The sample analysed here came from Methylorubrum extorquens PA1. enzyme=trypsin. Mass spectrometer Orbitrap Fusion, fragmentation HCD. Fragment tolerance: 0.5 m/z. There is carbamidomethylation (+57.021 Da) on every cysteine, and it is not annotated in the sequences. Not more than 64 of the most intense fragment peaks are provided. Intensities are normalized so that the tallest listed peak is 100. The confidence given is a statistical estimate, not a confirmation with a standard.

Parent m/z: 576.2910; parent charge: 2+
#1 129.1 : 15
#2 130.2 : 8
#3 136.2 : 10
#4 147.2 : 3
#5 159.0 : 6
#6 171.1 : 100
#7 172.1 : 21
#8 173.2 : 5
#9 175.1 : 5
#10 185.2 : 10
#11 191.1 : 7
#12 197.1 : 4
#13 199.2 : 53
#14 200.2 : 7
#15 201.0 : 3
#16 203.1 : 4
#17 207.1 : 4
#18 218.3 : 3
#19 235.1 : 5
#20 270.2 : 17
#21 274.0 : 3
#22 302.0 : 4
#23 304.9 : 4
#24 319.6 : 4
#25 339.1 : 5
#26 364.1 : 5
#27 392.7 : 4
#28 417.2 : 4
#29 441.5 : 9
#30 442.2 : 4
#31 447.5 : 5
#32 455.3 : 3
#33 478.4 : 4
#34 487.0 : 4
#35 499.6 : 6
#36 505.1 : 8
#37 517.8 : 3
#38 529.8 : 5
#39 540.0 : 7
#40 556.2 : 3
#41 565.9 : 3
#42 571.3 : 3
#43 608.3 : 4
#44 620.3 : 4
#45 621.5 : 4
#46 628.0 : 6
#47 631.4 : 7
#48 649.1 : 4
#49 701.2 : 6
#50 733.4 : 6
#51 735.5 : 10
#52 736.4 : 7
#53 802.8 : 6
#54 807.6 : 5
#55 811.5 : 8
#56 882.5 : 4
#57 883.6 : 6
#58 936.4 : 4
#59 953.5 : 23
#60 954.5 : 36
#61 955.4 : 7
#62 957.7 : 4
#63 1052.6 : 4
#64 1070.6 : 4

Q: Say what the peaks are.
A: {"y1 +K": 147.2, "y2 +A": 218.3, "y5 +DWT": 620.3, "y6 +D": 735.5, "y7 +F": 882.5, "y7(2+)": 441.5, "y8 +A": 953.5, "y9 +V": 1052.6, "b2 +VV": 199.2, "b3 +A": 270.2, "b4 +F": 417.2, "y1-H2O": 129.1, "y8-NH3": 936.4, "a2": 171.1}

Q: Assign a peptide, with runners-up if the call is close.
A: VVAFDDWTAK
Match confidence: 99%
Runners-up: none close

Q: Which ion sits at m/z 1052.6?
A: The identity of the m/z 1052.6 peak is y9: the last 9 residues (VAFDDWTAK), charge 1+.

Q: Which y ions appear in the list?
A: y1, y2, y5, y6, y7, y8 and y9.

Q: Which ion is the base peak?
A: m/z 171.1: a2, the first 2 residues (VV), charge 1+, minus CO.

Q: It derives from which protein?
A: Ureidoglycolate lyase (TK0001_1469, A0A2N9AL45), residues 277 to 286; number of other genes with the same peptide: 1.